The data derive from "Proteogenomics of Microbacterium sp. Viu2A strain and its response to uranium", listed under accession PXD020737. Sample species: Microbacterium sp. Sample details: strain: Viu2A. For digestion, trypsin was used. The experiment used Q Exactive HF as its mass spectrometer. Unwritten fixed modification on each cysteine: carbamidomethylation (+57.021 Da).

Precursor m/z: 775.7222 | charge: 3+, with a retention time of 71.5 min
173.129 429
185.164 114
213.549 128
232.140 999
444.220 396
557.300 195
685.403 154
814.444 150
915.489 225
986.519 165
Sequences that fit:
1. TVGDTHGQEVLAMATEKLPDGR, 90%
Monoisotopic mass: 2324.1431 Da
Precursor mass error: +0.7 ppm
Matched intensity: 92%
Cleavages seen: 7 of 21
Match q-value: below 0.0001
Observed mass: 2324.145 Da
Residues whose order the peaks leave open: T1-M13, P19-D20, G21-R22
Peak labels:
- y2, 232.14
- a2, 173.13
- y4, 444.22
- y8, 915.49
- y5, 557.30
- y9, 986.52
- y6, 685.40
- y7, 814.44